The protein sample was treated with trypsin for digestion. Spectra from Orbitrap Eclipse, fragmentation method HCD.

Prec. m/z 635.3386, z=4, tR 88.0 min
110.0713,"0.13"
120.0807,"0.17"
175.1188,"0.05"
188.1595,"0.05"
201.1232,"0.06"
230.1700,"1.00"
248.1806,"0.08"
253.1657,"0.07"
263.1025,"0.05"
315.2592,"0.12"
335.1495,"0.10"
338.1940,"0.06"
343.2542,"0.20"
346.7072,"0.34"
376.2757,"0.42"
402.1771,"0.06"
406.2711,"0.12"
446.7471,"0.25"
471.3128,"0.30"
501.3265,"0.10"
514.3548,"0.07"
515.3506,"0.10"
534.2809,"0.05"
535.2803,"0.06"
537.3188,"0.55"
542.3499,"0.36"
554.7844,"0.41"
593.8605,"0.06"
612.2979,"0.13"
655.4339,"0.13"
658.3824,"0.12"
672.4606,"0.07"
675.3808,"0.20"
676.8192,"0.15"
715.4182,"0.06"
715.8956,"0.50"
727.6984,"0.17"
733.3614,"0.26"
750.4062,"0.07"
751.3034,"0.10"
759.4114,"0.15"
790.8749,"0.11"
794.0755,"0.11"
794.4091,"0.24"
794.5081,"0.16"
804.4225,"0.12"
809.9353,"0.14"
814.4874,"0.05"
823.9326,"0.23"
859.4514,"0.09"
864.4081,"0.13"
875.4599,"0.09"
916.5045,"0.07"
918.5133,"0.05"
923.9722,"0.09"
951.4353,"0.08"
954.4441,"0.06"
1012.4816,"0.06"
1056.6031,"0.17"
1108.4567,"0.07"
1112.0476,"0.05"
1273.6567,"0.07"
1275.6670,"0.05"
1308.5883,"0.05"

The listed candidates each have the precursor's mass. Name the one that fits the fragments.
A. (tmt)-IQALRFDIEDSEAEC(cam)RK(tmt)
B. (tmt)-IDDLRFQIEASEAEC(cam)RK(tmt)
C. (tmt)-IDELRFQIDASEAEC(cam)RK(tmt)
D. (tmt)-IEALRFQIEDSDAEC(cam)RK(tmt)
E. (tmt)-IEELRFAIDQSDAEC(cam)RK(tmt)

Final answer: A, (tmt)-IQALRFDIEDSEAEC(cam)RK(tmt). Compare the matched b and y ions: 22 for A, 10 for B, 10 for C, 7 for D and 7 for E.

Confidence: almost certain, 99%
Peak assignments: 376.2757 (y1); 346.7072 (y3++); 446.7471 (y5++); 554.7844 (y7++); 612.2979 (y8++); 676.8192 (y9++); 733.3614 (y10++); 790.8749 (y11++); 864.4081 (y12++); 343.2542 (b1); 471.3128 (b2); 542.3499 (b3); 655.4339 (b4); 406.2711 (b5++); 537.3188 (b7++); 593.8605 (b8++); 658.3824 (b9++); 715.8956 (b10++); 759.4114 (b11++); 823.9326 (b12++); 859.4514 (b13++); 923.9722 (b14++); 515.3506 (y2-NH3); 675.3808 (y3-NH3); 338.1940 (y3-NH3++); 804.4225 (y4-NH3); 875.4599 (y5-NH3); 794.5081 (b5-NH3); 1056.6031 (b7-NH3); 750.4062 (b11-H2O++); 315.2592 (a1); 514.3548 (a3); 263.1025 (FD internal); 120.0807 (imm F); 230.1700 (tag ion)